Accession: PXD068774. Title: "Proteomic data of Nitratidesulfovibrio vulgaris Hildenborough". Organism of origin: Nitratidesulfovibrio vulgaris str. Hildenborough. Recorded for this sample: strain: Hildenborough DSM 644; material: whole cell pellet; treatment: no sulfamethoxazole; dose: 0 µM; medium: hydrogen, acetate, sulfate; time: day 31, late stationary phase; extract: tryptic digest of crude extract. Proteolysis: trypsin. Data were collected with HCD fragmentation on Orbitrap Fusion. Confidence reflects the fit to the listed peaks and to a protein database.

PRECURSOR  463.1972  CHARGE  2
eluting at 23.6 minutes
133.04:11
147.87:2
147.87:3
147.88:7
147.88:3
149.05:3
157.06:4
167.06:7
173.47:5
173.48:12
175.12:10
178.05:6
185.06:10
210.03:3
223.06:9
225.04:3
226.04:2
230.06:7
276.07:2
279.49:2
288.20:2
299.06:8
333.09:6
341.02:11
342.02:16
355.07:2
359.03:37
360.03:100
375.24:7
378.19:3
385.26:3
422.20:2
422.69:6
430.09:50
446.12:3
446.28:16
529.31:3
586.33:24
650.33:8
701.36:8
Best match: C[+57.0215]DGM[+15.9949]ASLR
How sure: highly likely
Lower-ranked matches: none in contention
Monoisotopic mass: 924.3793 Da
Matched intensity: 23%
Cleavages seen: 6 of 7
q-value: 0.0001
Protein: sulfate adenylyltransferase (sat, Q72CI8)
Location: 356-363
Organism: Nitratidesulfovibrio vulgaris
Observed mass: 924.380 Da
Peaks accounted for: 133.04 (a1+), 175.12 (y1+), 276.07 (b2+), 288.20 (y2+), 333.09 (b3+), 375.24 (y3+), 446.28 (y4+), 529.31 (y5-CH4SO+), 586.33 (y6-CH4SO+), 650.33 (y6+), 701.36 (y7-CH4SO+)